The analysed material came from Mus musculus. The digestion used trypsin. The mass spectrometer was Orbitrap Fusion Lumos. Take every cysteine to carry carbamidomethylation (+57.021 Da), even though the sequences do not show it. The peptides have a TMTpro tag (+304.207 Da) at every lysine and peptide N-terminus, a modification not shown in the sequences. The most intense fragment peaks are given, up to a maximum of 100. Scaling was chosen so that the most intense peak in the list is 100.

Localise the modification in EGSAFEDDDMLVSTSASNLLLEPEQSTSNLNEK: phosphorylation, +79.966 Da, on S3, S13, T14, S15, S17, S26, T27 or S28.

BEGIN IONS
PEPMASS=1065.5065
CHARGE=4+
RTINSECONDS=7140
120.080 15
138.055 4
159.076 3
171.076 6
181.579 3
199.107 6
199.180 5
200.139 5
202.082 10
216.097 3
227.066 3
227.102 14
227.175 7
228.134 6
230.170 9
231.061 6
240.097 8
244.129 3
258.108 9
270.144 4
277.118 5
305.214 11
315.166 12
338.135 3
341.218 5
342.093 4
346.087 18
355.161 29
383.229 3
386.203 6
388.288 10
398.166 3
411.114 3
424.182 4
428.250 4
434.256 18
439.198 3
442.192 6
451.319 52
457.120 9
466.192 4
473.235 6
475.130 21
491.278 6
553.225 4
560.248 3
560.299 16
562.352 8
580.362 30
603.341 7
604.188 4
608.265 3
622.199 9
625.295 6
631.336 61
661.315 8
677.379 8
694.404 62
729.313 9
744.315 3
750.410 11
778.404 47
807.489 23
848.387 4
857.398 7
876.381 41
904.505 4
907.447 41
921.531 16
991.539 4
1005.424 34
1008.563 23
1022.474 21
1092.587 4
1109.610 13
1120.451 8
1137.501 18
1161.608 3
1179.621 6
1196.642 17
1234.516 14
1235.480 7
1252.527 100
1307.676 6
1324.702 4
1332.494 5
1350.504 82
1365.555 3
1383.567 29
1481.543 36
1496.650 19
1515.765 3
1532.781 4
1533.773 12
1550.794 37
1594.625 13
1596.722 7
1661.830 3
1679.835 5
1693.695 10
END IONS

With the modification on S3 there is a fit to b5 at 876.381, b9 at 1350.504 and b10 at 1481.543; with it on S13 there is not. Placement on S3 fits b5 at 876.381, b9 at 1350.504 and b10 at 1481.543; placement on T14 does not. A fit to b5 at 876.381, b9 at 1350.504 and b10 at 1481.543 is obtained with S3 and not with S15. The peptide is EGS[+79.9663]AFEDDDMLVSTSASNLLLEPEQSTSNLNEK; the site is S3.

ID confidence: 99%
Annotation: [(451.32, "y1 +K"), (580.36, "y2 +E"), (694.40, "y3 +N"), (807.49, "y4 +L"), (921.53, "y5 +N"), (1008.56, "y6 +S"), (1109.61, "y7 +T"), (1196.64, "y8 +S"), (1324.70, "y9 +Q"), (1550.79, "y11 +PE"), (1679.84, "y12 +E"), (434.26, "b1 +E"), (491.28, "b2 +G"), (729.31, "b4 +S[+79.9663]A"), (876.38, "b5 +F"), (1005.42, "b6 +E"), (1120.45, "b7 +D"), (1235.48, "b8 +D"), (1350.50, "b9 +D"), (1481.54, "b10 +M"), (1594.63, "b11 +L"), (1693.70, "b12 +V"), (562.35, "y2-H2O"), (677.38, "y3-NH3"), (904.51, "y5-NH3"), (991.54, "y6-NH3"), (1092.59, "y7-NH3"), (1179.62, "y8-NH3"), (1307.68, "y9-NH3"), (1532.78, "y11-H2O"), (1533.77, "y11-NH3"), (1661.83, "y12-H2O"), (560.30, "b3-H3PO4"), (631.34, "b4-H3PO4"), (778.40, "b5-H3PO4"), (907.45, "b6-H3PO4"), (1022.47, "b7-H3PO4"), (1137.50, "b8-H3PO4"), (1252.53, "b9-H3PO4"), (1332.49, "b9-H2O"), (1383.57, "b10-H3PO4"), (1496.65, "b11-H3PO4"), (848.39, "a5"), (159.08, "SA internal"), (199.11, "EP-CO internal"), (199.18, "LL-CO internal"), (200.14, "NL-CO internal"), (202.08, "SN internal"), (216.10, "QS internal"), (227.10, "EP internal"), (227.18, "LL internal"), (228.13, "NL internal"), (231.06, "DD internal"), (240.10, "EQ-H2O internal"), (258.11, "EQ internal"), (277.12, "FE internal"), (315.17, "SNL internal"), (341.22, "NLL internal"), (346.09, "DDD internal"), (355.16, "PEQ internal"), (386.20, "ASNL internal"), (428.25, "SNLL internal"), (442.19, "PEQS internal"), (475.13, "EDDD internal"), (120.08, "immonium F"), (305.21, "cleaved tag")]